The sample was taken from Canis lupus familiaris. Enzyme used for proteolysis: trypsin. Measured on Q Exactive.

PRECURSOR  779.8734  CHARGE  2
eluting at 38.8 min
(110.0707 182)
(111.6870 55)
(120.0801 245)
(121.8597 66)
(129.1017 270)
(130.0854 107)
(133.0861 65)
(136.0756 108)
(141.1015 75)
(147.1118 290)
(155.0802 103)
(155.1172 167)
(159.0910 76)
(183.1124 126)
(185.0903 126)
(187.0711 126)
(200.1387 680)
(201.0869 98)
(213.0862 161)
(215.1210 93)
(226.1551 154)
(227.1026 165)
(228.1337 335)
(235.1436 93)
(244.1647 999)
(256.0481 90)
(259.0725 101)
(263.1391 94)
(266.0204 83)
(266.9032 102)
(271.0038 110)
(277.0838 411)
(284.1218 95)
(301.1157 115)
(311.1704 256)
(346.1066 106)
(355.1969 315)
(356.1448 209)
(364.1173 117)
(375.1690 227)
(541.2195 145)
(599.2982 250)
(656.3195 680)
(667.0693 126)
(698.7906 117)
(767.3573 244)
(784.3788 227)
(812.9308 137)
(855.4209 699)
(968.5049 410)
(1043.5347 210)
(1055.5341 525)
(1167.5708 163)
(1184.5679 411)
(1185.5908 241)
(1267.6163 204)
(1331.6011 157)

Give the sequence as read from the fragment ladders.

Neutral precursor mass: 1557.732 Da, from m/z 779.8734 at charge 2+.

y series read C-terminus first; origin at water plus a proton (19.018):
y1 147.1118: +128.0940 = K
y2 244.1647: +97.0529 = P
y? 599.2982: +355.1335 = a gap (residues unknown)
y? 656.3195: +57.0213 = G
y? 784.3788: +128.0593 = Q
y? 855.4209: +71.0421 = A
y? 968.5049: +113.0840 = L/I
y? 1055.5341: +87.0292 = S
y? 1184.5679: +129.0338 = E
y? 1331.6011: +147.0332 = M(+15.99)
The last y ion falls 227.14 short of MH+, which corresponds to a gap that fits A + R, or L/I + N, or Q + V (order open)

Take a proton (1.007) as the start and read the b series from the N-terminus:
b2 228.1337: +227.1264 = a gap that fits A + R, or L/I + N, or Q + V (order open)
b3 375.1690: +147.0353 = M(+15.99)

Sequence with mass gaps: [227.1264]M[+15.9949]ESLAQG[355.1335]PK. Leu and Ile weigh the same, so both are written L.

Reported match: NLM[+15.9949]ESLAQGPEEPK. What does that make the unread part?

Gap 227.1264 -> NL (227.127)
Gap 355.1335 -> PEE (355.138)
Its calculated mass is 1557.734 Da, and the precursor gives 1557.732.

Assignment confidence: very high, 99%
Ions assigned: y(1)-H2O = 129.1017, y(1)-NH3 = 130.0854, y(1) = 147.1118, int. GP = 155.0802, a(2) = 200.1387, y(2)-H2O = 226.1551, int. PE = 227.1026, b(2) = 228.1337, y(2) = 244.1647, int. M[+15.9949]E-H2O = 259.0725, int. M[+15.9949]E = 277.0838, int. GPE = 284.1218, b(3)-CH4SO = 311.1704, int. M[+15.9949]ES-H2O = 346.1066, y(3)-H2O = 355.1969, int. PEE = 356.1448, int. M[+15.9949]ES = 364.1173, b(3) = 375.1690, y(5) = 599.2982, y(6) = 656.3195, y(7)-NH3 = 767.3573, y(7) = 784.3788, y(8) = 855.4209, y(9) = 968.5049, y(10) = 1055.5341, y(11)-NH3 = 1167.5708, y(11) = 1184.5679, y(12)-CH4SO = 1267.6163, y(12) = 1331.6011